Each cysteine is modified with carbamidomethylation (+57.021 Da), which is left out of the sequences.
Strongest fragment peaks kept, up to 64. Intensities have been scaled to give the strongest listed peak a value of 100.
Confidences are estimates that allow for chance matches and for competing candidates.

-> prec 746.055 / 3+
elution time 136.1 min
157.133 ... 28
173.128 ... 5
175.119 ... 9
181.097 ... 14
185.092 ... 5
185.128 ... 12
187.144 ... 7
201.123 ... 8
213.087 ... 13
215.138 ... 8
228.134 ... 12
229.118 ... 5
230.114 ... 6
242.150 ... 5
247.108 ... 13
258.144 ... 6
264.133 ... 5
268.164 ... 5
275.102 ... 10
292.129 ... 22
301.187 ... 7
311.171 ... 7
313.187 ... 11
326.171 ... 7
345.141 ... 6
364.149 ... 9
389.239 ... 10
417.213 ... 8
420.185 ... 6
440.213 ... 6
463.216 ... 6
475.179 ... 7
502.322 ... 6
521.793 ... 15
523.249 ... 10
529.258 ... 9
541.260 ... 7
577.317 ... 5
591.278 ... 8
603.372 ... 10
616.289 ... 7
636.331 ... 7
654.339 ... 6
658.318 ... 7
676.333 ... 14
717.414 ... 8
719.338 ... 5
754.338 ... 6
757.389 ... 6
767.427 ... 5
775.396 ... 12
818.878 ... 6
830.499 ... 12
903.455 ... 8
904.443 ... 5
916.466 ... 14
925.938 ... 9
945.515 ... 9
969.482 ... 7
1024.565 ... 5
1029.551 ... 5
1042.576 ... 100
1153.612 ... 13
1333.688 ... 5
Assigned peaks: {"y3 +LEK": 389.239, "y4 +I": 502.322, "y5 +T": 603.372, "y6 +N": 717.414, "y7 +L": 830.499, "y8 +D": 945.515, "y9 +P": 1042.576, "y9^2": 521.793, "y11 +YQ": 1333.688, "b2 +AI": 185.128, "b3 +Q": 313.187, "b5 +TD": 529.258, "b6 +F": 676.333, "b7 +V": 775.396, "b8 +Q": 903.455, "y2-H2O": 258.144, "y9-H2O": 1024.565, "y10-NH3": 1153.612, "b6-H2O": 658.318, "b7-H2O": 757.389, "a2": 157.133, "internal-PD-CO": 185.092, "internal-TI-CO": 187.144, "internal-DL-CO": 201.123, "internal-PD": 213.087, "internal-TI": 215.138, "internal-VQ": 228.134, "internal-DL": 229.118, "internal-QT": 230.114, "internal-IQ": 242.150, "internal-QY-CO": 264.133, "internal-QY": 292.129, "internal-PDL": 326.171, "internal-QTD": 345.141, "internal-TDF": 364.149, "internal-QYQ": 420.185, "internal-PDLN": 440.213, "internal-TDFV": 463.216, "internal-PDLNT": 541.260}
Putative peptide: AIQTDFVQYQPDLNTILEK
Confidence: 0.99
Competing matches: none in contention
Modifications: none | Elemental formula: C101H158N24O33 | Calculated mass: 2235.1423 Da | Share of listed intensity explained: 70% | Backbone bonds with an ion: 13 of 18 | Protein's organism: Mus musculus | Observed mass: 2235.143 Da | Order not fixed by the main ion series: A1-I2, T4-D5, Y9-Q10, L17-K19

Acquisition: Organism of origin: Mus musculus. Sample conditions: material: whole brain; genotype: wild type (Grb2 fl/fl control). Peptides were produced with trypsin as the protease. The fragmentation method was HCD, and the measurements were made on Q Exactive Plus.